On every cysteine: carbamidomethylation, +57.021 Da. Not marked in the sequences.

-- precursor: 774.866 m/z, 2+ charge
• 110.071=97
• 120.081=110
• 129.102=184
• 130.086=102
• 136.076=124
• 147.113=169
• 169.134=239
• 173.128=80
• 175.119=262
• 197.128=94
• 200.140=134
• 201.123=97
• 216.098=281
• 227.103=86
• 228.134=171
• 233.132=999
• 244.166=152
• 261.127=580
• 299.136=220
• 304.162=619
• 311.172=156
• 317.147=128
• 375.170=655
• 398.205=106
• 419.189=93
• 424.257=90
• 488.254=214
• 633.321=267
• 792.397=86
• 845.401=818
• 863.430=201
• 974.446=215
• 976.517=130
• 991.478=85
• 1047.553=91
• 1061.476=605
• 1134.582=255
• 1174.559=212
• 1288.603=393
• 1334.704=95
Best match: M(ox)INLSEPDTIDER (very high)
Modified residues: oxidation on M1
Explained intensity: 71%
Cleavages seen: 9 of 12
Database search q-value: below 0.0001
Measured neutral mass: 1547.717 Da
Peaks accounted for: 173.128 [int(LS-CO)], 175.119 [y1], 197.128 [b2-CH4SO], 200.140 [int(IN-CO)], 201.123 [int(LS)], 227.103 [int(EP)], 228.134 [int(IN)], 233.132 [a2], 261.127 [b2], 304.162 [y2], 311.172 [b3-CH4SO], 375.170 [b3], 419.189 [y3], 424.257 [b4-CH4SO], 488.254 [b4], 633.321 [y5], 845.401 [y7], 974.446 [y8], 1061.476 [y9], 1174.559 [y10], 1288.603 [y11]

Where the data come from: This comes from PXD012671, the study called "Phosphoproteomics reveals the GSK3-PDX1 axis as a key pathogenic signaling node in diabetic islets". The study covers Homo sapiens and Mus musculus. Experimental condition: material: pancreatic islets. The peptides result from digestion with trypsin. Fragment spectra were generated by HCD and measured on Q Exactive.